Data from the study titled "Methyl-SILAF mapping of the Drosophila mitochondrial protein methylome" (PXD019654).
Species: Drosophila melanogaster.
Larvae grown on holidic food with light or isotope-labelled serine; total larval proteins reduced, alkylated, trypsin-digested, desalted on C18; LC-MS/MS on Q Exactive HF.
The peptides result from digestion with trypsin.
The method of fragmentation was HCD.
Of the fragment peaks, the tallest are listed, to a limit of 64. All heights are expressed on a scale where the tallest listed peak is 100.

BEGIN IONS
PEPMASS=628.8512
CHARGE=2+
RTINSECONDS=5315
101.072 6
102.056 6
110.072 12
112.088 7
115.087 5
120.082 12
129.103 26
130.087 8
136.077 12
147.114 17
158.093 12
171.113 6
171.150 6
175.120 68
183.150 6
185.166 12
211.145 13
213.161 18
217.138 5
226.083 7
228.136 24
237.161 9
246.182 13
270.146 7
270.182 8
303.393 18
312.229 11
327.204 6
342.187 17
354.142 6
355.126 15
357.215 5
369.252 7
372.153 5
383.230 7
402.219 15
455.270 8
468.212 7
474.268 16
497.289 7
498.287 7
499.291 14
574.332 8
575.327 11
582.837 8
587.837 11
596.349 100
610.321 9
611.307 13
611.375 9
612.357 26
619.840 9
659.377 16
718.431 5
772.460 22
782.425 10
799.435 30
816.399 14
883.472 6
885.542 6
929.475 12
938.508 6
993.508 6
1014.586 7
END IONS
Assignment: QNEIINGIEVK
ID confidence: almost certain
Other contenders: none found
Elemental formula: C54H93N15O19 | Calculated mass: 1255.6772 Da | Intensity explained: 22% | Cleavages seen: 6 of 10 | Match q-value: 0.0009 | Source protein: Sideroflexin-2 (Sfxn2, Q9VVW3) | Observed mass: 1255.688 Da | Residues the ladder does not order: Q1-N2, N6-E9
Fragment assignments: 147.114 is y1, 246.182 is y2, 659.377 is y6, 772.460 is y7, 885.542 is y8, 1014.586 is y9, 372.153 is b3, 129.103 is y1-H2O, 130.087 is y1-NH3, 357.215 is y3-H2O, 226.083 is b2-NH3, 354.142 is b3-H2O, 355.126 is b3-NH3, 468.212 is b4-NH3, 993.508 is b9-H2O, 101.072 is a1, 619.840 is precursor-H2O^2, 102.056 is immonium E